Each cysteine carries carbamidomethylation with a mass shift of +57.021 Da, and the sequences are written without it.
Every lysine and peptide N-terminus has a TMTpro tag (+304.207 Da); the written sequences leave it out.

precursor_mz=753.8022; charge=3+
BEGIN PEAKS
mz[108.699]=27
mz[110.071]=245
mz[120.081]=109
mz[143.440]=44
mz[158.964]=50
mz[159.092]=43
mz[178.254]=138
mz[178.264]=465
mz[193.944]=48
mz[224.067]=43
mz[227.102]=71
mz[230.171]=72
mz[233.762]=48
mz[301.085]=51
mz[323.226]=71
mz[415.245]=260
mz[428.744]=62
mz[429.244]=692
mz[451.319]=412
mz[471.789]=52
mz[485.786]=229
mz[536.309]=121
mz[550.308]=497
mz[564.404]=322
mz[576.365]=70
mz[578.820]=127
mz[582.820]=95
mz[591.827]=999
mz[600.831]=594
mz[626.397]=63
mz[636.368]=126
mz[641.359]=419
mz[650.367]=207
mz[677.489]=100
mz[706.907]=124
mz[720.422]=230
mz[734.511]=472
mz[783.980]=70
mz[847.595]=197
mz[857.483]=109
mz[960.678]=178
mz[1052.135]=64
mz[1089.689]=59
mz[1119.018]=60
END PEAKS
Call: SALSGHLETVILGLLK
Reliability: 99%
Cleavages seen: 12 of 15
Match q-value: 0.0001
Organism: Mus musculus
Order not fixed by the main ion series: S1-L3, S4-G5
Annotation: 110.071 = Imm-H, 429.244 = b6^2+, 451.319 = y1, 485.786 = b7^2+, 550.308 = b8^2+, 564.404 = y2, 576.365 = b3, 591.827 = b9-18^2+, 600.831 = b9^2+, 641.359 = b10-18^2+, 650.367 = b10^2+, 677.489 = y3, 706.907 = b11^2+, 720.422 = b5, 734.511 = y4, 847.595 = y5, 857.483 = b6, 960.678 = y6

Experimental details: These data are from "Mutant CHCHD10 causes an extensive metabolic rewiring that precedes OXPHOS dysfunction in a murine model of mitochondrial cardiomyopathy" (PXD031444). Origin (species): Mus musculus. Experimental condition: material: heart. Proteolysis: trypsin. The peptide ions were fragmented by HCD; the mass spectrometer was Orbitrap Fusion Lumos.